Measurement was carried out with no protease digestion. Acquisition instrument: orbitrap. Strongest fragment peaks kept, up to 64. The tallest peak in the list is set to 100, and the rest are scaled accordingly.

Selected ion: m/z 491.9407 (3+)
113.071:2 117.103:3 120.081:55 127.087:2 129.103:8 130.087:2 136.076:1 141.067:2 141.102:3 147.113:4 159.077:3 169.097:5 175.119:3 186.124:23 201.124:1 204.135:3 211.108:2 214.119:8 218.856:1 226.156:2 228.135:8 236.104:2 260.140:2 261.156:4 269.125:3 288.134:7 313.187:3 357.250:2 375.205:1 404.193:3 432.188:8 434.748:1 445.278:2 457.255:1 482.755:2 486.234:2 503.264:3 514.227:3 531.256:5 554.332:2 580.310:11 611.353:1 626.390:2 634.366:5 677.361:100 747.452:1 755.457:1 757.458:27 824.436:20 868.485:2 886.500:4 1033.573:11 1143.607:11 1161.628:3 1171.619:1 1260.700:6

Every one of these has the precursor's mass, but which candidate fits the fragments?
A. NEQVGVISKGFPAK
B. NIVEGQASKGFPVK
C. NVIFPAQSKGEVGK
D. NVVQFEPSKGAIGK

Answer: D
Matched b and y ions: 2 for A, 2 for B, 5 for C and 10 for D.

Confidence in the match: 0.99
Annotated peaks:
120.081  imm F
129.103  y1-H2O
130.087  y1-NH3
147.113  y1
186.124  a2
204.135  y2
214.119  b2
228.135  int. VQ
313.187  b3
375.205  int. VQF
434.748  y9-H2O 2+
445.278  y5
554.332  int. PSKGAI
757.458  y8
868.485  y9-H2O
886.500  y9
1033.573  y10
1161.628  y11
1260.700  y12